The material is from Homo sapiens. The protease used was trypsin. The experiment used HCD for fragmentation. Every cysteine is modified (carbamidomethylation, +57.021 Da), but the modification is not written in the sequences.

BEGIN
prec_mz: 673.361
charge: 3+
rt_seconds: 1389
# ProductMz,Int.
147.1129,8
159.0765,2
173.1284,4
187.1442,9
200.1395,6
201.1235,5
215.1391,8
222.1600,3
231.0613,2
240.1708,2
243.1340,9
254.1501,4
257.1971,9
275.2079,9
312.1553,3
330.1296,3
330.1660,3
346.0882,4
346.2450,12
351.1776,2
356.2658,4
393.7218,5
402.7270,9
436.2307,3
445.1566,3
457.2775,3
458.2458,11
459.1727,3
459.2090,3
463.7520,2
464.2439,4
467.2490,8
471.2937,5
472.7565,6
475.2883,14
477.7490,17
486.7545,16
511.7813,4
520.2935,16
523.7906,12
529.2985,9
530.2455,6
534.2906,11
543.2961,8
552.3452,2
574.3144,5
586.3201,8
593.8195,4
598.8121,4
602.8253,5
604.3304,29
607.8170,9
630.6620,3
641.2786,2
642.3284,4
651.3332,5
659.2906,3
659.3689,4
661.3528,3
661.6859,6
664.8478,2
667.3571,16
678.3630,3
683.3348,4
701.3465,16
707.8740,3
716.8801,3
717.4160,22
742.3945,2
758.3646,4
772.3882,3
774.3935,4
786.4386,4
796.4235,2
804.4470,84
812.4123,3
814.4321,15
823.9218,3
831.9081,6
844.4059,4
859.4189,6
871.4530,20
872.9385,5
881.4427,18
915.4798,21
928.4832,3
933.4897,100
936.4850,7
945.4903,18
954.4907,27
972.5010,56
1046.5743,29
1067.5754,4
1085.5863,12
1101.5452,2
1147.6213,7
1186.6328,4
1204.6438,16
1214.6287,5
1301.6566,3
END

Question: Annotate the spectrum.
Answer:
| m/z | ion |
|---|---|
| 147.11 | y(1)+ |
| 275.21 | y(2)+ |
| 346.25 | y(3)+ |
| 475.29 | y(4)+ |
| 604.33 | y(5)+ |
| 717.42 | y(6)+ |
| 804.45 | y(7)+ |
| 402.73 | y(7)++ |
| 933.49 | y(8)+ |
| 467.25 | y(8)++ |
| 1046.57 | y(9)+ |
| 523.79 | y(9)++ |
| 1147.62 | y(10)+ |
| 574.31 | y(10)++ |
| 1204.64 | y(11)+ |
| 602.83 | y(11)++ |
| 659.37 | y(12)++ |
| 716.88 | y(13)++ |
| 774.39 | y(14)++ |
| 831.91 | y(15)++ |
| 881.44 | y(16)++ |
| 945.49 | y(17)++ |
| 630.66 | y(17)+++ |
| 257.20 | b(2)+ |
| 356.27 | b(3)+ |
| 471.29 | b(4)+ |
| 586.32 | b(5)+ |
| 701.35 | b(6)+ |
| 351.18 | b(6)++ |
| 814.43 | b(7)+ |
| 871.45 | b(8)+ |
| 436.23 | b(8)++ |
| 972.50 | b(9)+ |
| 486.75 | b(9)++ |
| 1085.59 | b(10)+ |
| 543.30 | b(10)++ |
| 1214.63 | b(11)+ |
| 607.82 | b(11)++ |
| 1301.66 | b(12)+ |
| 651.33 | b(12)++ |
| 707.87 | b(13)++ |
| 936.49 | b(17)++ |
| 457.28 | y(4)-H2O+ |
| 786.44 | y(7)-H2O+ |
| 393.72 | y(7)-H2O++ |
| 915.48 | y(8)-H2O+ |
| 458.25 | y(8)-H2O++ |
| 1186.63 | y(11)-H2O+ |
| 593.82 | y(11)-H2O++ |
| 240.17 | b(2)-NH3+ |
| 683.33 | b(6)-H2O+ |
| 796.42 | b(7)-H2O+ |
| 954.49 | b(9)-H2O+ |
| 477.75 | b(9)-H2O++ |
| 1067.58 | b(10)-H2O+ |
| 534.29 | b(10)-H2O++ |
| 598.81 | b(11)-H2O++ |
| 642.33 | b(12)-H2O++ |
| 667.36 | precursor-H2O+++ |
| 159.08 | internal GT |
| 173.13 | internal SL-CO |
| 187.14 | internal TI-CO |
| 200.14 | internal AK |
| 201.12 | internal SL |
| 215.14 | internal TI |
| 231.06 | internal DD |
| 243.13 | internal IE |
| 312.16 | internal IES-H2O |
| 330.13 | internal VDD |
| 330.17 | internal IES |
| 346.09 | internal DDD |
| 445.16 | internal VDDD |
| 459.17 | internal DDDL |
| 459.21 | internal ESLE |

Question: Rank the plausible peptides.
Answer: KKVDDDLGTIESLEEAKK - 99%